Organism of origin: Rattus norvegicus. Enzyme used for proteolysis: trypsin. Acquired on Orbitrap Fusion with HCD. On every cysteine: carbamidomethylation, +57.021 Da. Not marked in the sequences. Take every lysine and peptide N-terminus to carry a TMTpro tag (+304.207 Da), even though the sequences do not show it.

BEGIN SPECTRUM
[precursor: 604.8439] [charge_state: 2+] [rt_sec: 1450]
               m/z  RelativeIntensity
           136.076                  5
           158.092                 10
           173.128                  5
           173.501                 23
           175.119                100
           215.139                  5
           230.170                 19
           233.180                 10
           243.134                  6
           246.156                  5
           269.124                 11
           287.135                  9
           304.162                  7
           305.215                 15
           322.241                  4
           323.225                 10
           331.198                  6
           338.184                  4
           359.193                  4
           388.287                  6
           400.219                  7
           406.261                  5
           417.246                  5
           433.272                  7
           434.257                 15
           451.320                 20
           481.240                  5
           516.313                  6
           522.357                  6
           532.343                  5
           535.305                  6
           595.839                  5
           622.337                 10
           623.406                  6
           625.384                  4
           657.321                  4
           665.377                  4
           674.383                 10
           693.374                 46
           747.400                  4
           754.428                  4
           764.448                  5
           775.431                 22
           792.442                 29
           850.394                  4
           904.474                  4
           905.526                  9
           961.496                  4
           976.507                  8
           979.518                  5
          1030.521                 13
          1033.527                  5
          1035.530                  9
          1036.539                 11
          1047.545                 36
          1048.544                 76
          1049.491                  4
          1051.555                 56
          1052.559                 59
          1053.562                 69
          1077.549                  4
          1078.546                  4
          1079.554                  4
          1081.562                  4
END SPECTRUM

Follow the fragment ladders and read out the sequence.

The 2+ precursor at m/z 604.8439 corresponds to a neutral mass of 1207.673 Da.

From the C-terminus, the y series, with water plus one proton (19.018) as its origin:
y1 175.119: +156.101 = R
y2 304.162: +129.043 = E
y3 417.246: +113.084 = L/I
y4 516.313: +99.067 = V
y6 674.383: +158.070 = tentatively A + S, or G + T, order unknown
y7 775.431: +101.048 = T
Subtracting the last y ion from MH+: 433.25 = E with the terminal +304.21

In the b series, reading runs from the N-terminus and begins at a proton (1.007):
b1 434.257: +433.250 = E with the terminal +304.21
b2 535.305: +101.048 = T
b3 622.337: +87.032 = S
b4 693.374: +71.037 = A
b5 792.442: +99.068 = V
b6 905.526: +113.084 = L/I
From the final b ion to the full peptide (MH+, water subtracted): 285.14 = tentatively E + R, or V + W, order unknown

The assignment is ETSAVLER, and calculation gives its mass as 1207.673 Da. These steps cannot tell L from I.

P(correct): 99%
Annotation: 158.092 -> y1-NH3; 175.119 -> y1; 287.135 -> y2-NH3; 304.162 -> y2; 305.215 -> whole tag; 359.193 -> internal TSAV; 400.219 -> y3-NH3; 406.261 -> a1; 417.246 -> y3; 434.257 -> b1; 516.313 -> y4; 535.305 -> b2; 595.839 -> parent-H2O++; 622.337 -> b3; 665.377 -> a4; 674.383 -> y6; 693.374 -> b4; 764.448 -> a5; 775.431 -> y7; 792.442 -> b5; 905.526 -> b6